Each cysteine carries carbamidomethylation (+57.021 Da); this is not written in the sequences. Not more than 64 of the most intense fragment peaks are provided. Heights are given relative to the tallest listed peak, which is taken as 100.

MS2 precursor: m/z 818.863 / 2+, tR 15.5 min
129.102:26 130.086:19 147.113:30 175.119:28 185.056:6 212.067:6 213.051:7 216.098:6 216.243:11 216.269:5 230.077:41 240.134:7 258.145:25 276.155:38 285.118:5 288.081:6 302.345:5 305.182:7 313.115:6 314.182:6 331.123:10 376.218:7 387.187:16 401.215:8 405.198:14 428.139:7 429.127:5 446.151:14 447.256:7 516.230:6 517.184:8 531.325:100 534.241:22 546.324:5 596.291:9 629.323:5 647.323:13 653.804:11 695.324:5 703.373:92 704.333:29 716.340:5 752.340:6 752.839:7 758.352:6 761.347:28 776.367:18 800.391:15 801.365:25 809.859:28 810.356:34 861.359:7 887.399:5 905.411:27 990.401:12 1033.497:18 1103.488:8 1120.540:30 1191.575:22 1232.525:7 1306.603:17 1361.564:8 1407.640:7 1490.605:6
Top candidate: DNTDASKEEIEEEK [99%]
PTMs: none | Chemical formula: C65H105N17O32 | Explained intensity: 66% | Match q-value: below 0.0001 | Organism: Giardia duodenalis | Neutral mass: 1635.711 Da | Stretches of unproven order: none
Fragment assignments: 129.102 -> y1-H2O+; 130.086 -> y1-NH3+; 147.113 -> y1+; 212.067 -> b2-H2O+; 213.051 -> b2-NH3+; 216.098 -> int. NT; 230.077 -> b2+; 258.145 -> y2-H2O+; 276.155 -> y2+; 313.115 -> b3-H2O+; 331.123 -> b3+; 387.187 -> y3-H2O+; 405.198 -> y3+; 428.139 -> b4-H2O+; 429.127 -> b4-NH3+; 446.151 -> b4+; 516.230 -> y4-H2O+; 517.184 -> b5+; 534.241 -> y4+; 596.291 -> y10++; 629.323 -> y5-H2O+; 647.323 -> y5+; 653.804 -> y11++; 695.324 -> y12-H2O++; 704.333 -> y12++; 752.340 -> y13-H2O++; 752.839 -> y13-NH3++; 758.352 -> y6-H2O+; 761.347 -> y13++; 776.367 -> y6+; 809.859 -> parent-H2O++; 810.356 -> parent-NH3++; 861.359 -> b8+; 887.399 -> y7-H2O+; 905.411 -> y7+; 990.401 -> b9+; 1033.497 -> y8+; 1103.488 -> b10+; 1120.540 -> y9+; 1191.575 -> y10+; 1232.525 -> b11+; 1306.603 -> y11+; 1361.564 -> b12+; 1407.640 -> y12+; 1490.605 -> b13+

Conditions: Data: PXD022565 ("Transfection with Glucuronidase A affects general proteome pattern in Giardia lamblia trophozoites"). Sample source (organism): Giardia duodenalis assemblage B. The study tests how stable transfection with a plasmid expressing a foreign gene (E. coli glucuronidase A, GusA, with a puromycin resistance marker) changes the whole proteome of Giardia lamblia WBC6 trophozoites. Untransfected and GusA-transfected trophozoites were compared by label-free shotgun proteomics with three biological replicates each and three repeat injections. Conditions of this sample: strain: WBC6; material: trophozoites; genotype: wild type (untransfected); medium: modified TYI-S-33. Protease used: trypsin. For these measurements the instrument was Q Exactive HF and fragmentation was done by HCD.